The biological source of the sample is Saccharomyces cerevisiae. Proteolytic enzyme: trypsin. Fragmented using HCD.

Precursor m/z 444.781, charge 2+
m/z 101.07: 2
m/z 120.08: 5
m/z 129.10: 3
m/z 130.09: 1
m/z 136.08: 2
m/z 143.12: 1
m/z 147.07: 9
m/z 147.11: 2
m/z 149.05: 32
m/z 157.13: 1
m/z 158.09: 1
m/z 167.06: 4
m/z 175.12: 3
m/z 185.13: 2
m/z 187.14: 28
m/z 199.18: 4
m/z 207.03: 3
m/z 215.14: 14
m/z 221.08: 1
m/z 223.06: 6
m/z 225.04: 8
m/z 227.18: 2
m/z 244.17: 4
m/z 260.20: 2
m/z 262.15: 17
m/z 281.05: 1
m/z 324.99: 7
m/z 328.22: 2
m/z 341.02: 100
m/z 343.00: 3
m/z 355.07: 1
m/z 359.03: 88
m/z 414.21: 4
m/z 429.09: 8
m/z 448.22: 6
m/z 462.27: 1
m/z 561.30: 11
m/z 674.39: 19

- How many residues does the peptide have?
  Residues: 8.

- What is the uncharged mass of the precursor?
  Neutral mass: 887.547 Da; formula: (m/z − 1.00728) × 2.

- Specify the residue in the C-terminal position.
  Arginine [R].

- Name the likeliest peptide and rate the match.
  LTIVVTSR
Match probability: 98%

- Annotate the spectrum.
    158.09 y1-NH3+
  175.12 y1+
  187.14 a2+
  215.14 b2+
  262.15 y2+
  328.22 b3+
  462.27 y4+

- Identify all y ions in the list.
  y1, y2 and y4.

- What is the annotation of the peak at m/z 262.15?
  At m/z 262.15: y2+, corresponding to the last 2 residues (SR), charge 1+.